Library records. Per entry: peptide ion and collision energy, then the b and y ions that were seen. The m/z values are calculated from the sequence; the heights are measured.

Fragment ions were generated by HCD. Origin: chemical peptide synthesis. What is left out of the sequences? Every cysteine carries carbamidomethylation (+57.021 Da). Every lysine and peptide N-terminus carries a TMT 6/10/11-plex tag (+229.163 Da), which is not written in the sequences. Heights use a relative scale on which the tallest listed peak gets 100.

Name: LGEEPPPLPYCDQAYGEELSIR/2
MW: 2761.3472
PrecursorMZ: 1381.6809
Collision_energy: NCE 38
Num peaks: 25
175.119 15 y1
288.203 3 y2
343.254 29 b1
375.235 5 y3
400.276 21 b2
488.319 14 y4
529.318 82 b3
617.362 13 y5
658.361 100 b4
755.414 42 b5
803.426 9 y7
850.883 5 y14²⁺
852.466 9 b6
949.519 2 b7
955.951 2 y16²⁺
966.489 7 y8
1004.478 22 y17²⁺
1037.526 7 y9
1053.004 5 y18²⁺
1062.603 11 b8
1165.585 32 y10
1280.612 4 y11
1440.642 3 y12
1700.758 11 y14
1910.895 3 y16

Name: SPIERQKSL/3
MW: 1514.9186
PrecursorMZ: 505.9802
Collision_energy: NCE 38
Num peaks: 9
219.134 20 y2
317.202 100 b1
406.745 40 b5²⁺
430.779 80 y5²⁺
527.339 100 b3
576.392 40 y3
600.369 100 y8²⁺
656.382 60 b4
704.450 40 y4

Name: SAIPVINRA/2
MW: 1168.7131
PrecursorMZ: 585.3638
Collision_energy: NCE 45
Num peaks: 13
246.156 6 y2
317.202 33 b1
360.199 5 y3
388.239 73 b2
501.323 100 b3
540.840 2 b8²⁺
572.352 2 y5
598.376 18 b4
669.404 18 y6
697.445 21 b5
782.488 5 y7
810.529 2 b6
853.525 3 y8

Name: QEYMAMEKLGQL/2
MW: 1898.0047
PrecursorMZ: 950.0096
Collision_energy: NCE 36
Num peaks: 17
358.229 25 b1
487.271 91 b2
650.335 50 b3
735.380 100 b8²⁺
781.375 52 b4
787.524 44 y5
791.922 30 b9²⁺
820.433 58 b10²⁺
852.412 70 b5
884.462 52 b11²⁺
916.567 19 y6
983.453 32 b6
1047.607 21 y7
1112.495 44 b7
1118.644 20 y8
1249.685 24 y9
1412.748 16 y10

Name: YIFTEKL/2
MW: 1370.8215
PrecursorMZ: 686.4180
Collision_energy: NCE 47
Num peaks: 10
132.102 2 y1
393.234 100 b1
489.360 19 y2
506.318 32 b2
618.402 8 y3
653.386 16 b3
719.450 10 y4
754.434 11 b4
866.518 8 y5
883.476 5 b5

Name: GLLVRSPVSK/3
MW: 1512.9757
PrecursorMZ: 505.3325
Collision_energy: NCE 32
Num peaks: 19
287.192 5 b1
330.218 27 y4²⁺
373.734 8 y5²⁺
376.276 29 y1
384.768 100 b5²⁺
400.276 15 b2
428.284 48 b6²⁺
451.785 3 y6²⁺
463.308 76 y2
501.319 8 y7²⁺
513.360 46 b3
526.345 5 b8²⁺
557.861 11 y8²⁺
562.376 21 y3
569.861 9 b9²⁺
612.428 23 b4
614.403 9 y9²⁺
659.429 82 y4
746.461 44 y5

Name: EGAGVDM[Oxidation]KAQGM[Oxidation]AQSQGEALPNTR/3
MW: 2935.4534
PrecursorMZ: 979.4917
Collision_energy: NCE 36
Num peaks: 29
175.119 21 y1
276.167 7 y2
359.213 34 b1
416.234 10 b2
487.262 100 y4
544.293 14 b4
600.346 21 y5
631.844 7 b8²⁺
643.361 17 b5
667.363 10 b9²⁺
671.383 41 y6
731.392 17 b10²⁺
758.388 93 b6
759.903 7 b11²⁺
800.426 7 y7
833.421 7 b12²⁺
857.448 31 y8
932.969 3 b14²⁺
985.506 21 y9
1016.526 3 y17²⁺
1040.514 3 b16²⁺
1069.025 3 b17²⁺
1072.538 34 y10
1090.043 7 y18²⁺
1133.546 7 b18²⁺
1169.064 3 b19²⁺
1200.597 17 y11
1271.634 28 y12
1475.691 3 y14

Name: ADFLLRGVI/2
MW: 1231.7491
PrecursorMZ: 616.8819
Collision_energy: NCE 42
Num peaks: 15
132.102 11 y1
231.170 6 y2
301.207 16 b1
416.234 86 b2
444.293 12 y4
473.290 25 b6²⁺
501.800 12 b7²⁺
551.335 4 b8²⁺
557.377 10 y5
563.303 82 b3
670.461 5 y6
676.387 100 b4
789.471 29 b5
817.529 59 y7
932.556 11 y8

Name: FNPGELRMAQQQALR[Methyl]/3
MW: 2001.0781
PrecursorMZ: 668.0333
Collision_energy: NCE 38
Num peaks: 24
189.135 100 y1
302.219 8 y2
373.256 9 y3
377.239 28 b1
491.282 67 b2
501.314 9 y4
522.295 16 b7²⁺
588.334 5 b3
614.851 81 y10²⁺
623.334 6 b9²⁺
629.373 100 y5
645.356 23 b4
687.364 16 b10²⁺
751.393 12 b11²⁺
756.409 18 y13²⁺
757.432 25 y6
774.398 67 b5
813.431 16 y14²⁺
815.422 17 b12²⁺
828.469 24 y7
850.941 21 b13²⁺
887.482 35 b6
907.483 13 b14²⁺
959.509 16 y8

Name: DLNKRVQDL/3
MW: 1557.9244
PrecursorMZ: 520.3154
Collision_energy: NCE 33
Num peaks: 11
132.102 21 y1
247.129 21 y2
345.197 67 b1
375.187 4 y3
458.281 25 b2
465.295 46 b4²⁺
494.311 8 y6²⁺
551.333 25 y7²⁺
572.324 8 b3
592.879 8 b6²⁺
607.875 100 y8²⁺

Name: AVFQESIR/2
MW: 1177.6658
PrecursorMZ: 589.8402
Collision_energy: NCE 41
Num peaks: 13
175.119 100 y1
288.203 12 y2
301.207 60 b1
375.235 42 y3
400.276 80 b2
504.278 9 y4
547.344 67 b3
632.336 20 y5
675.403 53 b4
779.405 21 y6
804.445 47 b5
878.473 21 y7
891.477 26 b6

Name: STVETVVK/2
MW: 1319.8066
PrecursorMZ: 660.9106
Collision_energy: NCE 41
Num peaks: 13
317.202 45 b1
376.276 100 y1
418.250 58 b2
475.344 75 y2
517.318 44 b3
574.413 43 y3
646.361 95 b4
675.460 49 y4
747.409 81 b5
804.503 36 y5
846.477 59 b6
903.571 8 y6
945.545 13 b7

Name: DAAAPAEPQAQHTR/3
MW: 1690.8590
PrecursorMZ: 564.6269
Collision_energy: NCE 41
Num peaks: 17
175.119 8 y1
276.167 7 y2
345.197 9 b1
413.226 8 y3
416.234 17 b2
419.220 8 y7²⁺
487.271 52 b3
541.284 8 y4
558.308 100 b4
612.321 24 y5
655.361 7 b5
726.398 19 b6
740.380 14 y6
837.433 39 y7
855.441 8 b7
966.475 3 y8
1037.512 3 y9

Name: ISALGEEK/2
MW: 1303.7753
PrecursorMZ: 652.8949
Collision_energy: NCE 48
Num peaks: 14
343.254 68 b1
376.276 48 y1
430.286 100 b2
501.323 63 b3
505.318 28 y2
614.407 19 b4
634.361 9 y3
671.429 17 b5
691.382 25 y4
800.472 10 b6
804.466 10 y5
875.504 6 y6
929.514 3 b7
962.536 7 y7